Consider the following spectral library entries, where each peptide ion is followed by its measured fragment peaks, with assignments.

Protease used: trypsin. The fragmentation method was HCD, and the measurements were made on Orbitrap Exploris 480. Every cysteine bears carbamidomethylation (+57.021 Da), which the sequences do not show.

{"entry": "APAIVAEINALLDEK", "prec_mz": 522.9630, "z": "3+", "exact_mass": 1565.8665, "mz": [102.055,120.081,129.102,130.086,136.076,141.102,143.118,147.113,157.133,158.093,169.097,171.112,175.119,185.128,185.830,186.087,197.128,201.086,213.159,228.134,229.117,240.133,245.075,254.151,258.144,276.155,282.181,288.051,299.172,302.059,324.611,325.223,342.201,353.215,367.233,381.250,391.180,424.298,428.213,434.267,452.288,471.243,495.331,504.266,539.283,539.876,550.106,553.301,562.759,581.329,617.347,624.372,652.365,688.388,713.833,747.432,765.449,785.404,802.429,862.479,879.495,915.510,950.537], "i": [0.223,0.148,0.144,0.090,0.054,0.142,0.049,0.213,0.137,0.118,0.276,0.079,0.051,0.059,0.055,0.129,0.114,0.058,0.063,0.163,0.103,0.225,0.061,0.063,0.275,0.455,0.176,0.049,0.151,0.048,0.046,0.130,0.078,0.285,0.066,0.194,0.423,0.066,0.063,0.050,0.435,0.054,0.065,0.989,0.104,0.045,0.050,0.053,0.047,0.207,0.646,0.132,1.000,0.610,0.054,0.064,0.266,0.168,0.681,0.056,0.147,0.094,0.111], "ion": ["immonium E","","y1-H2O","y1-NH3","","a2","int. VA-CO","y1","int. AI-CO","int. NA-CO","b2","int. VA","","int. AI","","int. NA","","int. AE","int. IV","int. IN","int. LD","b3","int. DE","","y2-H2O","y2","int. PAI","","int. INA","","","a4","int. LLD","b4","","int. PAIV","y3","","int. AEIN","","b5","int. LLDE","","y4","","","","","","int. PAIVAE","y5","a7","b7","y6","","b8-H2O","b8","y7-NH3","y7","","b9","y8","b10"]}
Assignment confidence: 0.98

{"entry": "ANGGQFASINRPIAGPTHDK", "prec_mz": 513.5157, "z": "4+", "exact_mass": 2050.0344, "mz": [101.071,110.071,115.050,120.081,129.102,141.066,143.118,147.113,158.092,159.076,169.061,171.112,173.128,175.119,186.087,191.117,200.102,219.112,243.109,243.145,244.166,255.107,262.139,283.103,299.150,343.208,347.192,356.229,399.199,411.160,428.191,456.290,471.257,494.259,504.235,555.360,558.226,571.318,575.254,593.325,597.295,603.321,630.329,635.340,654.317,659.864,670.395,694.381,694.874,703.379,708.349,725.352,729.899,730.392,738.897,740.385,741.368,752.447,783.477,784.424,812.433,840.390,870.405,935.493], "i": [0.188,0.134,0.067,0.685,0.507,0.184,0.067,0.171,0.068,0.087,0.182,0.067,0.106,0.115,0.270,0.108,0.064,0.111,0.154,0.116,0.068,0.081,0.093,0.144,0.067,0.137,0.066,0.150,0.086,0.086,0.069,0.129,0.204,0.119,0.072,0.456,0.110,0.178,0.104,0.063,0.074,0.356,0.070,0.098,0.120,0.257,0.309,0.071,0.069,1.000,0.067,0.124,0.067,0.070,0.430,0.086,0.076,0.077,0.223,0.111,0.224,0.070,0.128,0.089], "ion": ["immonium Q","immonium H","","immonium F","y1-H2O","int. AS-H2O","","y1","a2","int. AS","b2-NH3","","","","b2","int. FA-CO","y3(2+)","int. FA","b3","","","","y2","b4-NH3","y5(2+)","","","","y3","b5-NH3","b5","","","","","","b6-NH3","","b6","","y5","y11(2+)","","","y6","y12(2+)","","y13-H2O(2+)","","y13(2+)","","y7","y14-H2O(2+)","","y14(2+)","","","","","","y15(2+)","","","y9"]}
Assignment confidence: 0.99

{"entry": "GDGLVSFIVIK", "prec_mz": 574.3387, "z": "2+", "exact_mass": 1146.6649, "mz": [101.071,102.055,102.220,104.053,110.072,118.086,120.081,127.051,129.065,129.103,130.065,136.076,143.118,145.061,147.113,159.091,171.113,173.056,173.129,175.120,183.113,185.128,185.165,187.072,191.117,197.127,201.124,213.161,228.135,229.118,230.077,235.109,260.196,263.102,271.349,286.140,297.156,315.166,343.158,348.192,359.265,394.228,414.237,419.259,447.260,449.162,510.259,619.419,623.344,645.330,706.450,736.417,787.449,790.330,805.519,809.421,810.436,834.454,866.445,922.225,935.447,975.628,1034.536], "i": [0.197,0.140,0.052,0.052,0.113,0.085,1.000,0.053,0.062,0.130,0.085,0.306,0.147,0.067,0.256,0.091,0.104,0.082,0.172,0.137,0.065,0.066,0.095,0.207,0.132,0.125,0.295,0.098,0.153,0.119,0.322,0.216,0.108,0.064,0.050,0.075,0.407,0.296,0.116,0.107,0.108,0.084,0.090,0.070,0.179,0.059,0.078,0.073,0.095,0.117,0.544,0.071,0.142,0.064,0.673,0.092,0.078,0.124,0.154,0.062,0.077,0.078,0.068], "ion": ["","","","","","","immonium F","","","y1-H2O","","","","a2","y1","","","b2","","","","","","","","","","","","","b3","","y2","","","int. DGL","","a4","b4","int. SFI","y3","","","","int. LVSF","","","y5","","","y6","","","","y7","","","","","","","y9",""]}
Assignment confidence: 0.99